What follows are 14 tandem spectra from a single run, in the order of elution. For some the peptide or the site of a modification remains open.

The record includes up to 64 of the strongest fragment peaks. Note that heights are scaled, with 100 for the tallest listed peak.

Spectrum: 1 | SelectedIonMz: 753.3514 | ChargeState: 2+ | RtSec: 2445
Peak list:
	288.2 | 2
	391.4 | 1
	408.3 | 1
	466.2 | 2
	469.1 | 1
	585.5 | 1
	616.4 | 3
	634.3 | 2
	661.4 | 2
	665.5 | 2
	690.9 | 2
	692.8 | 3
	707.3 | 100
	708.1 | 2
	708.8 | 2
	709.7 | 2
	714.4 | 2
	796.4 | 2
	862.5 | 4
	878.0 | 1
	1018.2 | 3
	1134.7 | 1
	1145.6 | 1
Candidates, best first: none found

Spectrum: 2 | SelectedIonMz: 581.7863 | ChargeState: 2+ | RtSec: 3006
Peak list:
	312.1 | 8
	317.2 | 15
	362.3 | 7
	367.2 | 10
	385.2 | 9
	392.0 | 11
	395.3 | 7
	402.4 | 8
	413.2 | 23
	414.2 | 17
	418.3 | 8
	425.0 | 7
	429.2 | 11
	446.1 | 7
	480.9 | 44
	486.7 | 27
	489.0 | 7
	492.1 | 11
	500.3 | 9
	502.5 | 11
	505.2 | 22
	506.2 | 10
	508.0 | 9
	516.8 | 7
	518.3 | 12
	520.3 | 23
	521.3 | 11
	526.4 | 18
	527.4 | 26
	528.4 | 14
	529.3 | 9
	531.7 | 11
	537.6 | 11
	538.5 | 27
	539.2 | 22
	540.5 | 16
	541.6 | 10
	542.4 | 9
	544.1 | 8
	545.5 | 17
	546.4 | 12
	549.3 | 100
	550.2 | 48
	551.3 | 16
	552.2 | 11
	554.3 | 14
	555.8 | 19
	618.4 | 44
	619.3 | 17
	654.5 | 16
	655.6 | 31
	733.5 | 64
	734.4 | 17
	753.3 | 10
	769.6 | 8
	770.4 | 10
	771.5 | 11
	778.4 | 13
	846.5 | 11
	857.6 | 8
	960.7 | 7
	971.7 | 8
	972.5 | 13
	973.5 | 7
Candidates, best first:
  SDNIDLSKDR (85%)
Precursor error: -3.9 ppm
Identified fragments: 317.2 [b_3], 402.4 [a_4], 413.2 [b_4-17], 418.3 [y_3], 480.9 [y_8^2+], 505.2 [y_4], 506.2 [y_4 13C], 538.5 [y_9^2+], 618.4 [y_5], 619.3 [y_5 13C], 733.5 [y_6], 734.4 [y_6 13C], 846.5 [y_7], 960.7 [y_8]

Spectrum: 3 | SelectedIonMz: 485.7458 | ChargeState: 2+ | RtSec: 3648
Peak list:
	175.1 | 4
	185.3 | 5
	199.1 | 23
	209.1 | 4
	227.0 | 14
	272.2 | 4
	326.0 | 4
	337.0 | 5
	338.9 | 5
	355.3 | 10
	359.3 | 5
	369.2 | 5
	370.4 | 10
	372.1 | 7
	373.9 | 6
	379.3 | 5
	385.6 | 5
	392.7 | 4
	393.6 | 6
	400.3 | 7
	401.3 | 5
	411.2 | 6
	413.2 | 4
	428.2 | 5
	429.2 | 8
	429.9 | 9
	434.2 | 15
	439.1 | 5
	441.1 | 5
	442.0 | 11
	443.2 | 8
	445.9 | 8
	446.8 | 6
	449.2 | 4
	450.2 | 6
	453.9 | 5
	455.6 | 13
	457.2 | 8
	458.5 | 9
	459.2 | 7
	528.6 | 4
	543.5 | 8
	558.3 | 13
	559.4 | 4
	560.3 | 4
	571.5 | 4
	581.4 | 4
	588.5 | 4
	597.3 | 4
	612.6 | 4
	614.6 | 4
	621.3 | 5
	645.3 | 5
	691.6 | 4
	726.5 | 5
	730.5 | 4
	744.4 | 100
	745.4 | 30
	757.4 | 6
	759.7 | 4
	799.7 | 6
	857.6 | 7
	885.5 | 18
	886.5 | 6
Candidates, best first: no peptide assigned

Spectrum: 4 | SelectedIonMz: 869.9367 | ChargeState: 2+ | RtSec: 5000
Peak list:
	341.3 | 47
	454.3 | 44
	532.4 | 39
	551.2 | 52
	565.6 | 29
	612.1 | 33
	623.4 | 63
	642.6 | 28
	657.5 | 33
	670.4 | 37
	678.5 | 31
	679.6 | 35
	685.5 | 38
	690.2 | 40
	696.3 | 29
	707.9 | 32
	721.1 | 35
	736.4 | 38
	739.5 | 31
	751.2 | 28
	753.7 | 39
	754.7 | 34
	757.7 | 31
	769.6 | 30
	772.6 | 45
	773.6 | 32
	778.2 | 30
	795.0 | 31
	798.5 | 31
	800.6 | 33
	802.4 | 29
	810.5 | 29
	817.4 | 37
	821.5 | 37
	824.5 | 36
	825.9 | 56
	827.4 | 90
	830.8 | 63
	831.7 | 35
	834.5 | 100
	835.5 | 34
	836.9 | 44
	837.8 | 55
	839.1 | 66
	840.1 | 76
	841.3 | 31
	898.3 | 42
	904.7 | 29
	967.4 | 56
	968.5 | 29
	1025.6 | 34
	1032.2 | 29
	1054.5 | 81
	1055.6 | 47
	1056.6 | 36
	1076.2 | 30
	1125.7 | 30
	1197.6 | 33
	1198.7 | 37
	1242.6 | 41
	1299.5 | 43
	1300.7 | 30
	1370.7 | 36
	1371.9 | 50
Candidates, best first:
  LALAAGGMSLPSYSDSAK (90%)
Precursor error: -1.1 ppm
Identified fragments: 670.4 [y_6], 685.5 [b_8], 772.6 [b_9], 778.2 [y_16^2+], 967.4 [y_9], 968.5 [y_9 13C], 1054.5 [y_10], 1055.6 [y_10 13C], 1242.6 [y_12], 1299.5 [y_13], 1370.7 [y_14]

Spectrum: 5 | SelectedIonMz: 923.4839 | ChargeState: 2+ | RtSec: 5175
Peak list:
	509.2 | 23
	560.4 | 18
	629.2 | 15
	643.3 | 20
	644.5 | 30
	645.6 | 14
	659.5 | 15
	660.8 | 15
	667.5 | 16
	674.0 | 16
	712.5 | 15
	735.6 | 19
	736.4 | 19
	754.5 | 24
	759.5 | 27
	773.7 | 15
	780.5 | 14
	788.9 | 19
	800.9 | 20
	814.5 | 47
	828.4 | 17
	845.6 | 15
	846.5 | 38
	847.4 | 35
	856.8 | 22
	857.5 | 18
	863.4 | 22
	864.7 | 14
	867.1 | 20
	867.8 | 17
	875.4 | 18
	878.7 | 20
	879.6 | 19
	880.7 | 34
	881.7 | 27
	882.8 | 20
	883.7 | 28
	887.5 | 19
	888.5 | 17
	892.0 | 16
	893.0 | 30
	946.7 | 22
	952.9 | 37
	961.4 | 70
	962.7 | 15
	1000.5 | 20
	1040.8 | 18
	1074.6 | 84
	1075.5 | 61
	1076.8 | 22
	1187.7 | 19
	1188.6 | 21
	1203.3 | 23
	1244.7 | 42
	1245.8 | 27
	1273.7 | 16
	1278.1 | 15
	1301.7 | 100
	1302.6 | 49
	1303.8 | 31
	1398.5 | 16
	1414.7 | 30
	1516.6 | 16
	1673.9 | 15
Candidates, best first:
  VGSSTIGGIIDSDGEVLAR (99%)
Precursor error: +2.9 ppm
Identified fragments: 644.5 [y_6], 645.6 [y_6 13C], 659.5 [b_8], 754.5 [b_9-18], 759.5 [y_7], 845.6 [y_17^2+], 846.5 [y_8], 857.5 [a_10], 961.4 [y_9], 1000.5 [b_11], 1074.6 [y_10], 1075.5 [y_10 13C], 1187.7 [y_11], 1244.7 [y_12], 1245.8 [y_12 13C], 1301.7 [y_13], 1302.6 [y_13 13C], 1414.7 [y_14]

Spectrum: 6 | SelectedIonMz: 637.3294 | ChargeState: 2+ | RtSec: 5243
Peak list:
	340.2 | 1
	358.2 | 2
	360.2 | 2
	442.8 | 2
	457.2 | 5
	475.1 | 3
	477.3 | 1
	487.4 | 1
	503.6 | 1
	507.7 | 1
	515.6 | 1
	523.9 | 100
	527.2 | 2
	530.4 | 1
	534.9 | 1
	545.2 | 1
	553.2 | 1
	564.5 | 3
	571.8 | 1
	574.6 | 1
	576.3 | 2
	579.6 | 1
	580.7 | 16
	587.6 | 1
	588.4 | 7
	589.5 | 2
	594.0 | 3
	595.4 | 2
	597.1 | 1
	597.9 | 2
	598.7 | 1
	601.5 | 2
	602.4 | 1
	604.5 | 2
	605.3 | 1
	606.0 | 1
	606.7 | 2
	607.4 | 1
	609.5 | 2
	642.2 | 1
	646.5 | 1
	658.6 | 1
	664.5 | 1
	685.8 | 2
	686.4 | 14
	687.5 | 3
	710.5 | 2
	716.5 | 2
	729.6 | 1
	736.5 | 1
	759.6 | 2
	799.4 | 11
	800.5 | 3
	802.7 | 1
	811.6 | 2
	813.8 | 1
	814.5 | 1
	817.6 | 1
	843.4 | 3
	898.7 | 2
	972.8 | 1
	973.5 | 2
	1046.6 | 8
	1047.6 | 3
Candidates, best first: unassigned

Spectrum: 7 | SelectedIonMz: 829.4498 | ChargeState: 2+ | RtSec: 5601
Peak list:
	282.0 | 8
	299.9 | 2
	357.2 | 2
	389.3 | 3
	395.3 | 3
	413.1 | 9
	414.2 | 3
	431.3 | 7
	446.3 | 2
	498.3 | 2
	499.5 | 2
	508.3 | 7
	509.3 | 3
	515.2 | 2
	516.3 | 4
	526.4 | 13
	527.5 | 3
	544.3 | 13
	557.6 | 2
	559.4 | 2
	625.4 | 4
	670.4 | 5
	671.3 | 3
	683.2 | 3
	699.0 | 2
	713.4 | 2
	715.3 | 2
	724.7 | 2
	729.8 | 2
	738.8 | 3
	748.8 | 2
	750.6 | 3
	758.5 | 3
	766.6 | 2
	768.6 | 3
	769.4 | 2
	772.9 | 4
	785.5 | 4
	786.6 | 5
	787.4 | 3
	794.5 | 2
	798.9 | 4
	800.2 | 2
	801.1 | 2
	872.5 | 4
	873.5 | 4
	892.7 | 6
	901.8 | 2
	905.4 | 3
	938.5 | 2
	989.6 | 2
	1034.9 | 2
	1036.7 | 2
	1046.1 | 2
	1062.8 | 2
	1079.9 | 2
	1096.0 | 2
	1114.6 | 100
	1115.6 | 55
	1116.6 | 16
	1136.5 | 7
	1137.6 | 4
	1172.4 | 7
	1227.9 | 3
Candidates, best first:
  IDTTIPIEDTIGELK (95%)
Precursor error: +1.7 ppm
Identified fragments: 389.3 [y_3], 413.1 [b_4-18], 414.2 [b_4-18 13C], 431.3 [b_4], 446.3 [y_4], 516.3 [a_5], 526.4 [b_5-18], 527.5 [b_5-18 13C], 544.3 [b_5], 559.4 [y_5], 758.5 [y_7-17], 1114.6 [y_10], 1115.6 [y_10 13C]

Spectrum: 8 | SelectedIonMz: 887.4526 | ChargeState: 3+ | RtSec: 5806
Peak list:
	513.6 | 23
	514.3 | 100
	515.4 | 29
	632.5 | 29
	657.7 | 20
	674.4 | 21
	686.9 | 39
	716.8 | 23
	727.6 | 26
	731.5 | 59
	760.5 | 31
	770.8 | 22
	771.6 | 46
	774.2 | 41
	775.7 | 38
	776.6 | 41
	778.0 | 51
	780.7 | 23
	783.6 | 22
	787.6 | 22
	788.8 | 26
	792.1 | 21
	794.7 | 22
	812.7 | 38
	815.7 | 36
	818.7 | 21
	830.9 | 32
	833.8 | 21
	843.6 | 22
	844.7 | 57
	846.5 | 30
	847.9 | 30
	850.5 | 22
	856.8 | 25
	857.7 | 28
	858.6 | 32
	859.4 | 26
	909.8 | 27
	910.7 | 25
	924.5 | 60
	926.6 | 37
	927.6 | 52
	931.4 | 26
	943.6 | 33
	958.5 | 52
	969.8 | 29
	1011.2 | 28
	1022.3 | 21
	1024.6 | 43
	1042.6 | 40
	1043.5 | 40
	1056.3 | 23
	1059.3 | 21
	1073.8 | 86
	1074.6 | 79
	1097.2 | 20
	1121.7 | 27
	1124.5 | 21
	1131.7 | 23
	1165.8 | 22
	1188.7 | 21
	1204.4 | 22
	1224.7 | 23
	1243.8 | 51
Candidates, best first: not identified

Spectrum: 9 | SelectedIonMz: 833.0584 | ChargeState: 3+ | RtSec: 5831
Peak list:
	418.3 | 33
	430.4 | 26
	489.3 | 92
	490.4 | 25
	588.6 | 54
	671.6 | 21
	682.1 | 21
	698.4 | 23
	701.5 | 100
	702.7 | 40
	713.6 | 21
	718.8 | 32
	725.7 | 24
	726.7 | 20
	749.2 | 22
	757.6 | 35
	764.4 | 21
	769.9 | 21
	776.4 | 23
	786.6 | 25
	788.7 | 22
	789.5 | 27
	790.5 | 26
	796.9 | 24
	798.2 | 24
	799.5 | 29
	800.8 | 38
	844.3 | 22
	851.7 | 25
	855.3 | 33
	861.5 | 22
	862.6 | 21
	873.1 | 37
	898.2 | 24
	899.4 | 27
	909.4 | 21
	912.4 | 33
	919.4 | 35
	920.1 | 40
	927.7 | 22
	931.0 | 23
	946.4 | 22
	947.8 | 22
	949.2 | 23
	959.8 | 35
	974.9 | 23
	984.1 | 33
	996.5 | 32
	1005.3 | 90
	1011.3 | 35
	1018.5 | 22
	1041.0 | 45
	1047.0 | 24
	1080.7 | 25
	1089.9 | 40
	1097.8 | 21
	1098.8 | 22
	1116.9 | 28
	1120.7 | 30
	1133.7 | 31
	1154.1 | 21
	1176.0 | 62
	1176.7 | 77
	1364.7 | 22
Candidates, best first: no reliable match

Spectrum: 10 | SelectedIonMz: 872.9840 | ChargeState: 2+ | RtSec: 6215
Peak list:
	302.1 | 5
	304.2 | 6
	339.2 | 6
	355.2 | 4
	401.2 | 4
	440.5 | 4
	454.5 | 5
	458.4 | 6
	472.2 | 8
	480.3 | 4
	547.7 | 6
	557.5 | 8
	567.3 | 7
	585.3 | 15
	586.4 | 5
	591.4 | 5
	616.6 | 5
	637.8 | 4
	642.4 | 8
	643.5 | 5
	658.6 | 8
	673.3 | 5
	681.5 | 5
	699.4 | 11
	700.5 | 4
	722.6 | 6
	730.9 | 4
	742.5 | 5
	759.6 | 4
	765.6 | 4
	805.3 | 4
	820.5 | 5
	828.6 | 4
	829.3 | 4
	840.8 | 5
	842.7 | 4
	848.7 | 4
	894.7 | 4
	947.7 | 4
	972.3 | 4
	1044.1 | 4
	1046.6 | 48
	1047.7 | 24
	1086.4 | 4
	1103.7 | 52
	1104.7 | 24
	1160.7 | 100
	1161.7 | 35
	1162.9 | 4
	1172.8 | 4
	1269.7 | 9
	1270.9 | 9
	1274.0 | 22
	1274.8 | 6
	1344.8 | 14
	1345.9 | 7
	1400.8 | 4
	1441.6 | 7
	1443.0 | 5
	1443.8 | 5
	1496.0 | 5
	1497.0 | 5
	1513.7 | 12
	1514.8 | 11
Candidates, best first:
  NDLELIQAFLKDIGR (80%)
Identified fragments: 472.2 [b_4], 567.3 [b_5-18], 585.3 [b_5], 586.4 [b_5 13C], 681.5 [b_6-17], 1160.7 [y_10], 1161.7 [y_10 13C], 1274.0 [y_11], 1274.8 [y_11 13C], 1400.8 [b_12], 1513.7 [b_13], 1514.8 [b_13 13C]

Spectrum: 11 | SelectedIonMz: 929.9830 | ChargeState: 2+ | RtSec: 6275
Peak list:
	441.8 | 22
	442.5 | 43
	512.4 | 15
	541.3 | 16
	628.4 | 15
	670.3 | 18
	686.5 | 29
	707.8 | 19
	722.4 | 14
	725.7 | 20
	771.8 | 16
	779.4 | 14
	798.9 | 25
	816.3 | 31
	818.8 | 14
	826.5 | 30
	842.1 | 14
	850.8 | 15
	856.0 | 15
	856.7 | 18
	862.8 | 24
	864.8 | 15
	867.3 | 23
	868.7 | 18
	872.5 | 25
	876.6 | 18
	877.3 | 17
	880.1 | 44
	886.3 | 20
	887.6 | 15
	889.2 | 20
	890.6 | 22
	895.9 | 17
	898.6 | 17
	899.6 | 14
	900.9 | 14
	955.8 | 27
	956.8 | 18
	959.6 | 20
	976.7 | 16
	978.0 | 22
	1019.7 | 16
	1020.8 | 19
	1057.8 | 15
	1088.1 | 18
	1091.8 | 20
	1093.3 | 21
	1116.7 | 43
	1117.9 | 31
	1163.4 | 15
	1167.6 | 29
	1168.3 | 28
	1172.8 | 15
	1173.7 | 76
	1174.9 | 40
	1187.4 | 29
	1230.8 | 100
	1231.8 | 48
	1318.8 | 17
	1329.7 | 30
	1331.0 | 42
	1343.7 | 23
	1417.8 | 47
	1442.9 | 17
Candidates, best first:
  DSTILVGGPYWEVPLGR (90%)
Precursor error: -5.9 ppm
Identified fragments: 442.5 [y_4], 512.4 [b_5-18], 541.3 [y_5], 686.5 [b_7], 856.7 [y_7], 1019.7 [y_8], 1116.7 [y_9], 1117.9 [y_9 13C], 1173.7 [y_10], 1174.9 [y_10 13C], 1230.8 [y_11], 1231.8 [y_11 13C], 1318.8 [b_12], 1329.7 [y_12], 1417.8 [b_13], 1442.9 [y_13]

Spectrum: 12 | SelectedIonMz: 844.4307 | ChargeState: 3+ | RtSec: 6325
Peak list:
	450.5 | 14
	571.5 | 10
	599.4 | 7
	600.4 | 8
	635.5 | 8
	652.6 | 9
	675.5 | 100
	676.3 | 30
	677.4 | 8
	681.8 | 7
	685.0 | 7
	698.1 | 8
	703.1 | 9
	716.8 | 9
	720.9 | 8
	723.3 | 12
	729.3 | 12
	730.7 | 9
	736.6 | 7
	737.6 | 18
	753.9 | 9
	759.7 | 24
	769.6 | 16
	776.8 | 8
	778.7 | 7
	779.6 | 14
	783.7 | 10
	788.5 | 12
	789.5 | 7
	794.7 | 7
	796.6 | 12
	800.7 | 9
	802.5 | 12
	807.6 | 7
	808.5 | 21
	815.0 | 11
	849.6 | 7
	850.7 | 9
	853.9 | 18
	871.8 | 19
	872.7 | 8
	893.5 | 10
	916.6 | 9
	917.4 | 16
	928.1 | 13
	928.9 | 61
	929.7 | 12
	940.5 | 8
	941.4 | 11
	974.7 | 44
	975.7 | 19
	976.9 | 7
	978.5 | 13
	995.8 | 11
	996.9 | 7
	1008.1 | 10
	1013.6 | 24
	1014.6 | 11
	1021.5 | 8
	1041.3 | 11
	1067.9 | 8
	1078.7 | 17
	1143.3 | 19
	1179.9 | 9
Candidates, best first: no reliable match

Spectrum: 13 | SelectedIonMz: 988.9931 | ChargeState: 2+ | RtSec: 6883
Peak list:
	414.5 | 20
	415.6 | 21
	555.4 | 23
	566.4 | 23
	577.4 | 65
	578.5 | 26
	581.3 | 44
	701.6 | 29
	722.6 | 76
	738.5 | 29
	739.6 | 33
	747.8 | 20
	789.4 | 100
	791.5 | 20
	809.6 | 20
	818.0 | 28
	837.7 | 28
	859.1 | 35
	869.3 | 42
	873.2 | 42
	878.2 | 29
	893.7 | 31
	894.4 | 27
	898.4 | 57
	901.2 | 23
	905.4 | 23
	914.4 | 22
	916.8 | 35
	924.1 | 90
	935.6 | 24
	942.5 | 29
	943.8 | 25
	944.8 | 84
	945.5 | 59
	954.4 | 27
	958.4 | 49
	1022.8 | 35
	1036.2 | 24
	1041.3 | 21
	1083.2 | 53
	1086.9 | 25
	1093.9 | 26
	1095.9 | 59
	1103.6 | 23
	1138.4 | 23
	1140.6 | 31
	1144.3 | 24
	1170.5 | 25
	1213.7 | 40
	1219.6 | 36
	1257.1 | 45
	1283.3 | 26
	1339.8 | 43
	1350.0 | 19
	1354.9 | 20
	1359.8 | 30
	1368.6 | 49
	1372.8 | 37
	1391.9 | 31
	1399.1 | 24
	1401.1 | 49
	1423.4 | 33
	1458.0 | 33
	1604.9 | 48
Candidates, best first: no peptide assigned

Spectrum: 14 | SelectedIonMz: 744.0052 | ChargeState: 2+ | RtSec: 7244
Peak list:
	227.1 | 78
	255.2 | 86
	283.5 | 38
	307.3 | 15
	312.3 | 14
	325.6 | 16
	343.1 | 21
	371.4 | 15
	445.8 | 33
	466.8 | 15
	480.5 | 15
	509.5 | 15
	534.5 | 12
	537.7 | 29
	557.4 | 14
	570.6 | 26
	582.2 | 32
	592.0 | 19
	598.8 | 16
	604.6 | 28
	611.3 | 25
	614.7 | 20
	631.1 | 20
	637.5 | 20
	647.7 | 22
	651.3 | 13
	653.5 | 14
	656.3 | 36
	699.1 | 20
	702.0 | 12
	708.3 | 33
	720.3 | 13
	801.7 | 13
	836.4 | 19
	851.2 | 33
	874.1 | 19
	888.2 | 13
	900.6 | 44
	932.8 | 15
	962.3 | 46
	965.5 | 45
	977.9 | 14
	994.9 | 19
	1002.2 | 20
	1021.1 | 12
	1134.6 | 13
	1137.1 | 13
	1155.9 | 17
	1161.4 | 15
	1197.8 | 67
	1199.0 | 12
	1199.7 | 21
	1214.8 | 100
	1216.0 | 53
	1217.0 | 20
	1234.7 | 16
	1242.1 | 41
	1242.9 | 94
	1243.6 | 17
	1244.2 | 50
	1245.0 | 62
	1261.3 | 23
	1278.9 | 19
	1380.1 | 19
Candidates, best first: no peptide assigned

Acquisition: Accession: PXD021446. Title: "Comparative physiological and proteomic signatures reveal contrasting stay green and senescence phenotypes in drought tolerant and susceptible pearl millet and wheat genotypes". The study's record names Triticum aestivum and [Pennisetum] glaucum subsp. monodii. The sample: extract: total protein, SDS-PAGE pre-fractionated, in-gel tryptic digest. The sample was digested using trypsin. Spectra from LTQ Orbitrap Elite, fragmentation method CID. Fragments were measured at unit resolution, so match them within 0.5 m/z.